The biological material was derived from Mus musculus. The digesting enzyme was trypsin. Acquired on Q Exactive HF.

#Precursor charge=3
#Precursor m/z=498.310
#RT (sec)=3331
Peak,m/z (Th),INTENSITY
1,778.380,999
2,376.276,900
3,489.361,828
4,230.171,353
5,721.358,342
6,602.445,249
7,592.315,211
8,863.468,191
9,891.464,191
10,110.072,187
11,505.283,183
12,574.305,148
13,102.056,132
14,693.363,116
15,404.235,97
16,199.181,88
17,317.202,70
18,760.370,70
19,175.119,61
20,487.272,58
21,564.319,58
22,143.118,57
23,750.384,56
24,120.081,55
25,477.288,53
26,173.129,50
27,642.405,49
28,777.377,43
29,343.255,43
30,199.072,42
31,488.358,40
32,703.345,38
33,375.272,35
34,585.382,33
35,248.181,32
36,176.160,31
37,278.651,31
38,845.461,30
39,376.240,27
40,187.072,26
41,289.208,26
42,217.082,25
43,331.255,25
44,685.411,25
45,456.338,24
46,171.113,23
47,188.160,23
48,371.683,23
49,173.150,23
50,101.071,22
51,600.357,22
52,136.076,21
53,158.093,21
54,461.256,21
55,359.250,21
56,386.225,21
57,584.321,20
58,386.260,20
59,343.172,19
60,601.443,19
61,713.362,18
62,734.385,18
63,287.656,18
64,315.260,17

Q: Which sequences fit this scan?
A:
1) [+229.1629]-SSTSEGLLLK[+229.1629]	90%

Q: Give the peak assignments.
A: [(376.28, "y1 +K[+229.1629]"), (489.36, "y2 +L"), (602.45, "y3 +L"), (317.20, "b1 +[+229.1629]-S"), (404.24, "b2 +S"), (505.28, "b3 +T"), (592.32, "b4 +S"), (721.36, "b5 +E"), (778.38, "b6 +G"), (891.46, "b7 +L"), (359.25, "y1-NH3"), (386.23, "b2-H2O"), (487.27, "b3-H2O"), (574.31, "b4-H2O"), (703.35, "b5-H2O"), (760.37, "b6-H2O"), (289.21, "a1"), (376.24, "a2"), (477.29, "a3"), (564.32, "a4"), (693.36, "a5"), (750.38, "a6"), (863.47, "a7"), (143.12, "internal GL-CO"), (171.11, "internal GL"), (187.07, "internal EG"), (199.07, "internal SE-H2O"), (217.08, "internal SE"), (102.06, "imm(E)"), (230.17, "intact tag")]

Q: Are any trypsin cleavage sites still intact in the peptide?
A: No.

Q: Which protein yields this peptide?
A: Large ribosomal subunit protein uL1m (Mrpl1, Q99N96), residues 302 to 311.